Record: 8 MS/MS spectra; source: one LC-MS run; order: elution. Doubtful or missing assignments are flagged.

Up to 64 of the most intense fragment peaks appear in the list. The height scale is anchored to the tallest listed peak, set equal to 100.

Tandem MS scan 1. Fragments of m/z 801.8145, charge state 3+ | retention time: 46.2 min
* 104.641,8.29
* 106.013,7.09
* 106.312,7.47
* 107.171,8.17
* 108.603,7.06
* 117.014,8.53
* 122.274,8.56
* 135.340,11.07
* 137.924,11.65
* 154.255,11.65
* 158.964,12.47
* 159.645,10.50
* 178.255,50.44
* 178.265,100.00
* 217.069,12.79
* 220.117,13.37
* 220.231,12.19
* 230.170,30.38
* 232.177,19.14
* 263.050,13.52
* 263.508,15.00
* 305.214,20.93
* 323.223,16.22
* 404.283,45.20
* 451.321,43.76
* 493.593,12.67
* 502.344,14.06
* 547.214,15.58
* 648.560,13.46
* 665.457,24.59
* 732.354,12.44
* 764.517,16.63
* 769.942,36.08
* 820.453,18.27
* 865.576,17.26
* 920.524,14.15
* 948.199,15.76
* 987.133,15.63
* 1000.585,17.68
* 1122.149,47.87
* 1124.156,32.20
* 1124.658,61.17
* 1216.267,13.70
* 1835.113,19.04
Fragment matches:
- 451.32: y1
- 665.46: y3
- 764.52: y4
- 865.58: y5
- 1000.59: y13++
- 404.28: b1
- 769.94: b9++
- 820.45: b10++
- 920.52: b12++
- 305.21: tag ion
Putative peptide: (tmtpro)-VTAETENGK(tmtpro)TVTIK(tmtpro), probable
Theoretical neutral mass: 2402.4202 Da
Matched intensity: 28%
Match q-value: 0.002
From protein: Myosin-6 (Myh6, Q02566)

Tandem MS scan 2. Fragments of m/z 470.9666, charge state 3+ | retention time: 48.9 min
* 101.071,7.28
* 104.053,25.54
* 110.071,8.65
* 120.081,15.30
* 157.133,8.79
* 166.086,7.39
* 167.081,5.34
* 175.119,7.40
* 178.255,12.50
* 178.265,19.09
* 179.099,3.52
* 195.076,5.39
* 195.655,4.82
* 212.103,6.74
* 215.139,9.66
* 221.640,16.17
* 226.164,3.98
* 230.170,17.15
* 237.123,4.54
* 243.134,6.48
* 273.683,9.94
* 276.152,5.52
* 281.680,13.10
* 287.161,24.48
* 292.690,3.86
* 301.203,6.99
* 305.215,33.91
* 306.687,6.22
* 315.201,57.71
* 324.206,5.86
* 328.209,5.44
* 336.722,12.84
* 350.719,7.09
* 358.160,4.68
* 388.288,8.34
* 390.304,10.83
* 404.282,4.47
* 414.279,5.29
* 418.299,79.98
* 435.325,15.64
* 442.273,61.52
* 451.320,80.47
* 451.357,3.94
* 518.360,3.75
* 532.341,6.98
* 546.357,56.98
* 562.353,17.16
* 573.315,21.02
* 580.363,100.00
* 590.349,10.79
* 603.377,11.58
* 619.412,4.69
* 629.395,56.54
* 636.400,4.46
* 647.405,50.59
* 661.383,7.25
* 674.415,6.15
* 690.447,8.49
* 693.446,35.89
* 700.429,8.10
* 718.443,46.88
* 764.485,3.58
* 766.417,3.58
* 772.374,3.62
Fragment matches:
- 451.32: y1
- 226.16: y1++
- 580.36: y2
- 693.45: y3
- 764.49: y4
- 418.30: b1
- 546.36: b2
- 647.41: b3
- 718.44: b4
- 562.35: y2-H2O
- 281.68: y2-H2O++
- 629.40: b3-H2O
- 700.43: b4-H2O
- 390.30: a1
- 518.36: a2
- 619.41: a3
- 690.45: a4
- 215.14: int. IE-CO
- 243.13: int. IE
- 101.07: imm(Q)
- 305.22: tag ion
Putative peptide: (tmtpro)-LQTAIEK(tmtpro), favoured; else (tmtpro)-LQTALEK(tmtpro), outside chance
The I/L forms fit the peaks equally well.

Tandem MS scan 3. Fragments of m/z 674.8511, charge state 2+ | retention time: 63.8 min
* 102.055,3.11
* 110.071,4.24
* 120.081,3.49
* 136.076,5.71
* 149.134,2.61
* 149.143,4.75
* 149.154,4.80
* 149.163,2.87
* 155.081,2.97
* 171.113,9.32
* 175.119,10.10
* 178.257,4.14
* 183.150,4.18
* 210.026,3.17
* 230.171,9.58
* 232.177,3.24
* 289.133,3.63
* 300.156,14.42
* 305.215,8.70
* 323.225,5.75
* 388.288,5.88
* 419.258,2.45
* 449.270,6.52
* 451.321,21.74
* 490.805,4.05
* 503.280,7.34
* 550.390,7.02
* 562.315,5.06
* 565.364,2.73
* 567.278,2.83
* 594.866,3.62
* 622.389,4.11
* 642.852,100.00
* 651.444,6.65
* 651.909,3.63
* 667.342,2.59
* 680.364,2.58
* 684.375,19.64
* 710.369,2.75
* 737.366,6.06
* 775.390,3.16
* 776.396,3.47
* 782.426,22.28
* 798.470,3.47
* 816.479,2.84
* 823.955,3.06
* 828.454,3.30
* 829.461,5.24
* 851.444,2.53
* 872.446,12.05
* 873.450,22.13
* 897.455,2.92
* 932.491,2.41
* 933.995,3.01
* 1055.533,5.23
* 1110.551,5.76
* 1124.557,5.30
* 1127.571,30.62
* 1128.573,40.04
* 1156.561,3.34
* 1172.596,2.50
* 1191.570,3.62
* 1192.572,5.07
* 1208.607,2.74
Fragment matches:
- 175.12: y1
- 782.43: y6
- 897.46: y7
- 567.28: b2
- 680.36: b3
- 289.13: y2-NH3
- 503.28: b2-CH4SO
- 816.48: b5-CH4SO
- 642.85: p-CH4SO++
- 136.08: imm(Y)
- 305.22: tag ion
Putative peptide: (tmtpro)-M(ox)DILSYMR, probable
Theoretical neutral mass: 1347.6851 Da
Matched intensity: 32%
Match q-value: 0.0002
From protein: Glutathione peroxidase 3 (Gpx3, P46412)

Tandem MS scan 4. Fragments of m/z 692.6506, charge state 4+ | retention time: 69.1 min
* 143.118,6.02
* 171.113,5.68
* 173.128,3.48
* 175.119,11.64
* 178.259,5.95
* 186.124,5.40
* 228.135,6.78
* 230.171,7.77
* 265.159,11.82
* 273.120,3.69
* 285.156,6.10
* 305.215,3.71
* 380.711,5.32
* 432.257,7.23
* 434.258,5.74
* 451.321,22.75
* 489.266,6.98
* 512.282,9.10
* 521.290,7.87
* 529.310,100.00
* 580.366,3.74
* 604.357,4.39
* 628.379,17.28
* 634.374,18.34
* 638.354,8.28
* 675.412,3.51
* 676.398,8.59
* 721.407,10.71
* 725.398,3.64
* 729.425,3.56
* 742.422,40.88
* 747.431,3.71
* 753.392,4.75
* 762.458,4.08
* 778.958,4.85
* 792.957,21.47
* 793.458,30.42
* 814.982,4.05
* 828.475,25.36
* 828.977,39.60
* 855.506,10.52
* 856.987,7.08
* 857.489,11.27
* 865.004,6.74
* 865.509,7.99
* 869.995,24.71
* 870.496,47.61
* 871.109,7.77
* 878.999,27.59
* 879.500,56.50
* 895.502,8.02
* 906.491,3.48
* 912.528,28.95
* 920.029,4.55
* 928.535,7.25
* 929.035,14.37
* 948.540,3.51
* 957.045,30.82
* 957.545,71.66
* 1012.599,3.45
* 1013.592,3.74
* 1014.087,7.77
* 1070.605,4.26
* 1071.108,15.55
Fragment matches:
- 175.12: y1
- 432.26: y4
- 529.31: y5
- 265.16: y5++
- 628.38: y6
- 742.42: y7
- 855.51: y8
- 912.53: y9
- 434.26: b1
- 521.29: b2
- 634.37: b3
- 721.41: b4
- 906.49: b6
- 638.35: b10++
- 792.96: b13++
- 828.48: b14++
- 879.00: b15++
- 928.54: b16++
- 957.05: b17++
- 1013.59: b18++
- 1070.61: b19++
- 512.28: y5-NH3
- 725.40: y7-NH3
- 895.50: y9-NH3
- 870.00: b15-H2O++
- 920.03: b16-NH3++
- 143.12: int. VA-CO
- 171.11: int. VA
- 228.14: int. LN
- 273.12: int. SGQ
- 285.16: int. GLN
- 305.22: tag ion
- 793.46: b13++ isotope
- 828.98: b14++ isotope
- 870.50: b15-H2O++ isotope
- 879.50: b15++ isotope
- 929.04: b16++ isotope
- 1014.09: b18++ isotope
Putative peptide: (tmtpro)-ESLSGQAAARPLVATVGLNVPASVR, secure
Theoretical neutral mass: 2766.5677 Da
Matched intensity: 74%
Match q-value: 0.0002
From protein: Cytochrome b-c1 complex subunit Rieske, mitochondrial (Uqcrfs1, Q9CR68)

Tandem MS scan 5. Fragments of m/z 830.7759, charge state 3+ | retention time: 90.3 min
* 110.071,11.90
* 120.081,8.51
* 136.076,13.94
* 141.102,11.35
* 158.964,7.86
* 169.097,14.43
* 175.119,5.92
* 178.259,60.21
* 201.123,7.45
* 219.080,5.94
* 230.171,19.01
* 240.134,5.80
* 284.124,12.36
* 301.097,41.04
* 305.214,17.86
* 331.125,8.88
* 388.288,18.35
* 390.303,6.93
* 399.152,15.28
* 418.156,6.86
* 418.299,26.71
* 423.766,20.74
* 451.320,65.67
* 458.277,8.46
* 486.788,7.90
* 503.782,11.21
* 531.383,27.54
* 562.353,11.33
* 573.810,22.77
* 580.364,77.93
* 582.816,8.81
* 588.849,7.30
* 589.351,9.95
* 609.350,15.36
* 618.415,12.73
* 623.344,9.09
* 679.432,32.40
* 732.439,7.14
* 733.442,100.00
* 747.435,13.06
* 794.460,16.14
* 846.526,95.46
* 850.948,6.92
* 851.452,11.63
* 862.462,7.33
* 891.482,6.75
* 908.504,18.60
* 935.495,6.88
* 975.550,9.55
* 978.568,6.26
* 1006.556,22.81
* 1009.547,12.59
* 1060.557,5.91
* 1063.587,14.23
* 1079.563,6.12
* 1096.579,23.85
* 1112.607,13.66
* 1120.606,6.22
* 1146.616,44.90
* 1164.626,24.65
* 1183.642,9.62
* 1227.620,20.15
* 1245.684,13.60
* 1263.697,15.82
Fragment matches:
- 451.32: y1
- 580.36: y2
- 679.43: y3
- 794.46: y4
- 908.50: y5
- 1009.55: y6
- 1096.58: y7
- 1227.62: y8
- 418.30: b1
- 531.38: b2
- 618.42: b3
- 733.44: b4
- 846.53: b5
- 1006.56: b6
- 1063.59: b7
- 1164.63: b8
- 1263.70: b9
- 562.35: y2-H2O
- 891.48: y5-NH3
- 1079.56: y7-NH3
- 1146.62: b8-H2O
- 1245.68: b9-H2O
- 390.30: a1
- 978.57: a6
- 201.12: int. LS
- 219.08: int. MS
- 331.13: int. TND
- 418.16: int. STND
- 305.21: tag ion
Putative peptide: (tmtpro)-LLSDLC(cam)GTVMSTNDVEK(tmtpro), secure
Theoretical neutral mass: 2489.3003 Da
Matched intensity: 62%
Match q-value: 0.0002
From protein: Programmed cell death protein 4 (Pdcd4, Q61823)

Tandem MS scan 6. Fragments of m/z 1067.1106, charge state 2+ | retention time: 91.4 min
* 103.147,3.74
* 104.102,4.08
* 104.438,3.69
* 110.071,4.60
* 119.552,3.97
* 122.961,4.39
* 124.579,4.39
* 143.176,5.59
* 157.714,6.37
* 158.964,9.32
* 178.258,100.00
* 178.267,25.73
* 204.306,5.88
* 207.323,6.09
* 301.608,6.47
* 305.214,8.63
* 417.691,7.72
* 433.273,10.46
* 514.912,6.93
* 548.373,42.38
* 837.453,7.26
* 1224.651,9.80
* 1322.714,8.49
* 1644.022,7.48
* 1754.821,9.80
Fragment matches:
- 548.37: y2
- 433.27: b1
- 1224.65: b8
- 305.21: tag ion
Putative peptide: (tmtpro)-QYETIGLDFTIPK(tmtpro), probable
Theoretical neutral mass: 2132.2015 Da
Matched intensity: 23%
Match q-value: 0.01
From protein: Proteasome activator complex subunit 4 (Psme4, Q5SSW2)

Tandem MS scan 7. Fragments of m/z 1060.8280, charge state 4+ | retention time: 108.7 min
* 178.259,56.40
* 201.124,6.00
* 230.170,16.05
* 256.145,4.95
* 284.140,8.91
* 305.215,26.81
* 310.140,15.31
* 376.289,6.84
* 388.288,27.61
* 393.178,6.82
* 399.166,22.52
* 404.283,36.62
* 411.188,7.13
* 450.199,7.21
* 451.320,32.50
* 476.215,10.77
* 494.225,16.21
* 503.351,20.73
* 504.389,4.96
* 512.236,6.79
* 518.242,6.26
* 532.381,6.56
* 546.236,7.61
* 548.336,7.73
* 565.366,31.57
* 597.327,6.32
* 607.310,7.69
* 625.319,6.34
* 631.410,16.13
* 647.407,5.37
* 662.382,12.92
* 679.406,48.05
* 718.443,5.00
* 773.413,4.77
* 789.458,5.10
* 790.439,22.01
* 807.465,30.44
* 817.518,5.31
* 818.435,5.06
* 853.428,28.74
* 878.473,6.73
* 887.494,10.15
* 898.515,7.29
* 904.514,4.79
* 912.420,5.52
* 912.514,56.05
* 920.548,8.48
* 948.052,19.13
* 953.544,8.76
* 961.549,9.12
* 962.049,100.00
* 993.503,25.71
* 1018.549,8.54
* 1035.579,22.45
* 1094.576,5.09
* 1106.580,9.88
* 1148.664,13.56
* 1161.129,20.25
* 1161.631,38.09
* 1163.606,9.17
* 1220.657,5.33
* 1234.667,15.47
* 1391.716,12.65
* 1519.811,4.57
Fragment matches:
- 451.32: y1
- 565.37: y2
- 679.41: y3
- 807.47: y4
- 920.55: y5
- 1035.58: y6
- 1148.66: y7
- 404.28: b1
- 503.35: b2
- 631.41: b3
- 878.47: b5
- 993.50: b6
- 1106.58: b7
- 1163.61: b8
- 1391.72: b10
- 912.51: b11++
- 962.05: b12++
- 1161.13: b15++
- 1234.67: b16++
- 548.34: y2-NH3
- 662.38: y3-NH3
- 789.46: y4-H2O
- 790.44: y4-NH3
- 1018.55: y6-NH3
- 376.29: a1
- 256.15: int. PW-CO
- 284.14: int. PW
- 310.14: int. PPD
- 399.17: int. PWD
- 411.19: int. PPDT
- 512.24: int. PPDTT
- 532.38: int. K(tmtpro)V
- 546.24: int. PWDF
- 625.32: int. PPDTTL
- 647.41: int. DK(tmtpro)V
- 718.44: int. GLDK(tmtpro)
- 305.22: tag ion
- 1161.63: b15++ isotope
Putative peptide: (tmtpro)-VVQC(cam)SDLGLDK(tmtpro)VPWDFPPDTTLLDLQNNK(tmtpro), secure
Theoretical neutral mass: 4239.2707 Da
Matched intensity: 71%
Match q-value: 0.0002
From protein: Decorin (Dcn, P28654)

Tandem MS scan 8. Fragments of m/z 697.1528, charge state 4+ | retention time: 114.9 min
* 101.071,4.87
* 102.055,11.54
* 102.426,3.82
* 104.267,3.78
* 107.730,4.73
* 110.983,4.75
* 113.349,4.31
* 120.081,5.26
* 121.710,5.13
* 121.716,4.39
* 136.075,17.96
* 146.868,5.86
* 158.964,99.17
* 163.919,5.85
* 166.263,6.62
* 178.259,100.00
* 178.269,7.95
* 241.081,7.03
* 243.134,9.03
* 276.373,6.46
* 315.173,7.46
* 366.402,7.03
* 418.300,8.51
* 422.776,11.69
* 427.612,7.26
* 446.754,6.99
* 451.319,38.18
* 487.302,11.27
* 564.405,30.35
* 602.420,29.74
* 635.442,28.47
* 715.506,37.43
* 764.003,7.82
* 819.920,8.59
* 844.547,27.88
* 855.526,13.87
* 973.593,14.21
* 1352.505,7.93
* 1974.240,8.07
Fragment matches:
- 451.32: y1
- 564.41: y2
- 635.44: y3
- 855.53: y5
- 418.30: b1
- 602.42: b3
- 715.51: b4
- 844.55: b5
- 973.59: b6
- 101.07: imm(Q)
- 102.06: imm(E)
- 136.08: imm(Y)
Putative peptide: (tmtpro)-LLALEEATLSTDLQQGYALK(tmtpro), probable
Theoretical neutral mass: 2784.5770 Da
Matched intensity: 42%
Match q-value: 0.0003
From protein: E3 ubiquitin-protein ligase UBR4 (Ubr4, A2AN08)

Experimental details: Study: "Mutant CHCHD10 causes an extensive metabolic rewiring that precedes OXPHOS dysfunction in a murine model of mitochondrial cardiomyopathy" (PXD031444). The biological material was derived from Mus musculus. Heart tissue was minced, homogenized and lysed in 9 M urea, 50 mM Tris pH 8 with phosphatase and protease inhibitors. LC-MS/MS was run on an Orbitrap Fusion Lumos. Sample conditions: material: heart. enzyme=trypsin. Spectra were acquired by HCD fragmentation; the instrument was Orbitrap Fusion Lumos.